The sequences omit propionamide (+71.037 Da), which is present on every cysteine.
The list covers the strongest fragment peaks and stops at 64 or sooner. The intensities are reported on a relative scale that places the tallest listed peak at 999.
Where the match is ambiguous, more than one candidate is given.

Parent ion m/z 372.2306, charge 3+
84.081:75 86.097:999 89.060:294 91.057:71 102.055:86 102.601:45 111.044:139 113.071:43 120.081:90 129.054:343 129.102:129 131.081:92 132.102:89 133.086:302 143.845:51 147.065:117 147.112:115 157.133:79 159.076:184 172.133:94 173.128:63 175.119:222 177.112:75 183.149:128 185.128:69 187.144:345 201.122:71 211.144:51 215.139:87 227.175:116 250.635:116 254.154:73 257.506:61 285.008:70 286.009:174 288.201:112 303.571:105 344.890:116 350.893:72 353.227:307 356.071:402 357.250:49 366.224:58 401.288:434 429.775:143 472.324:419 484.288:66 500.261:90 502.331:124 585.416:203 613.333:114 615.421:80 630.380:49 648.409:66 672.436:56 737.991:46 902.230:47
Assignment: RPVM(ox)LTLLR
Est. probability: 99%
Mods: oxidation on M4
Mass error: +0.7 ppm
Matched intensity: 31%
Species: Bos taurus
Precursor neutral mass: 1113.670 Da
Order not fixed by the main ion series: R1-V3
Explained peaks:
y1 175.119
y2 288.201
y3 401.288
y4 502.331
y5 615.421
b3 353.227
b4 500.261
b4^2 250.635
p-CH4SO^3 350.893
p-H2O^3 366.224
imm L/I 86.097

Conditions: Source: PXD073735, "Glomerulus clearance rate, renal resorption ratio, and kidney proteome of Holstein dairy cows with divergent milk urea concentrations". The biological source of the sample is Bos taurus. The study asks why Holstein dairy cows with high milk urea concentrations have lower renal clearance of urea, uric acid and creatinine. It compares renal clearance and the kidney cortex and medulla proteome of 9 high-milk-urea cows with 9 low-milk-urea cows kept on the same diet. Sample conditions: strain: German Holstein; material: kidney cortex and medulla; medium: total mixed ration, 15% crude protein. Protein digestion was performed with trypsin. Acquisition instrument: Q Exactive HF.